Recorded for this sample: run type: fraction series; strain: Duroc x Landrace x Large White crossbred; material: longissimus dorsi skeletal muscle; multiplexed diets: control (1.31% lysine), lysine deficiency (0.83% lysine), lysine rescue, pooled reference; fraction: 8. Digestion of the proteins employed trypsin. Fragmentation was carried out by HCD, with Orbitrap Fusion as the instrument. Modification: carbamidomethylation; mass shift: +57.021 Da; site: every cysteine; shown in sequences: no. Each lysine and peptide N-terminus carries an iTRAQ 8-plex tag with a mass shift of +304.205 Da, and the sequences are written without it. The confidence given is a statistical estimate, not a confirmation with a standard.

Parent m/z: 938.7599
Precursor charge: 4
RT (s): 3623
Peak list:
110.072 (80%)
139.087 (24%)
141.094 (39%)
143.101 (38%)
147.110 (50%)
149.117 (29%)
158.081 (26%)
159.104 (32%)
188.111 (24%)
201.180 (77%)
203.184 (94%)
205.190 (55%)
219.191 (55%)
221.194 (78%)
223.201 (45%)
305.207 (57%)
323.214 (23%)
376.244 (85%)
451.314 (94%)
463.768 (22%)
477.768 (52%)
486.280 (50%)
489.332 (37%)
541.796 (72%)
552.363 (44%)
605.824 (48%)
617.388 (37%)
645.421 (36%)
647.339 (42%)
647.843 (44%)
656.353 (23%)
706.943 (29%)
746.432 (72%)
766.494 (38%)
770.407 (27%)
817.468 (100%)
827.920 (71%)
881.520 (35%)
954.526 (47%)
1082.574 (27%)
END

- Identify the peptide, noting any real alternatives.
  ALQEAHQQTLDDLQAEEDKVN(+0.98)TLTK
Probability correct: 90%
Other possibilities: ALQEAHQQTLDDLQAEEDKVNTLTK selected as M+1 (prob. 5%)
The extra dalton could be deamidation or an isotope peak.

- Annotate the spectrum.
  110.07: imm. H, 376.24: b1, 451.31: y1, 477.77: b6 2+, 489.33: b2, 541.80: b7 2+, 552.36: y2, 605.82: b8 2+, 617.39: b3, 647.34: b9-H2O 2+, 647.84: b9-NH3 2+, 656.35: b9 2+, 706.94: y7 2+, 746.43: b4, 766.49: y4, 770.41: b11 2+, 817.47: b5, 827.92: b12 2+, 881.52: y5, 954.53: b6, 1082.57: b7

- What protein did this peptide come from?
  Myosin-2 (MYH2, Q9TV63), residues 1002 to 1026; the same sequence is also encoded elsewhere (other genes: 12).

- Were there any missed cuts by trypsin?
  n = 1; after K19.